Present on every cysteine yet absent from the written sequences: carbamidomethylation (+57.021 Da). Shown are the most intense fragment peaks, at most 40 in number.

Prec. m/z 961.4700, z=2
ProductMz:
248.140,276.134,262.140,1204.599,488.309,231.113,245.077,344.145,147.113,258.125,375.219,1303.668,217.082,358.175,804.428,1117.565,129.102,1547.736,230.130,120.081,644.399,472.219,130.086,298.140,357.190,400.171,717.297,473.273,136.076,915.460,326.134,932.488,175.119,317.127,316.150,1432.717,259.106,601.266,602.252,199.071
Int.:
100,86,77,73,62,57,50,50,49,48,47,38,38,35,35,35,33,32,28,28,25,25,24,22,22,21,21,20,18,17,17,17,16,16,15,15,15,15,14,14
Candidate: QFVN[+0.9840]EVSGQQCGVILDK [firm, 98%]
Precursor error: +0.2 ppm | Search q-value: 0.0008
Fragment ions: 120.08 is Imm-F | 129.10 is y1-H2O | 130.09 is y1-NH3 | 147.11 is y1 | 217.08 is N[+0.9840]E-CO internal | 245.08 is N[+0.9840]E internal | 248.14 is a2 | 258.13 is b2-H2O | 259.11 is b2-NH3 | 262.14 is y2 | 276.13 is b2 | 298.14 is EVS-H2O internal | 316.15 is EVS internal | 317.13 is CGV internal | 326.13 is VN[+0.9840]E-H2O internal | 344.15 is VN[+0.9840]E internal | 357.19 is b3-H2O | 358.18 is b3-NH3 | 472.22 is b4-H2O | 488.31 is y4 | 601.27 is b5-H2O | 602.25 is b5-NH3 | 644.40 is y6 | 804.43 is y7 | 915.46 is y8-NH3 | 932.49 is y8 | 1117.57 is y10 | 1204.60 is y11 | 1303.67 is y12 | 1432.72 is y13

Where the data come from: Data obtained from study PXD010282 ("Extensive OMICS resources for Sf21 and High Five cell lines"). The study's record names Spodoptera frugiperda and Trichoplusia ni. Conditions of this sample: strain: Sf21; material: cells; extract: tryptic peptides, high pH reversed-phase prefractionated; method: MaxQuant Andromeda peak list, HCD FTMS. The protein sample was treated with trypsin for digestion. The peak lists were processed by MaxQuant, which moves fragments of known charge to their 1+ m/z.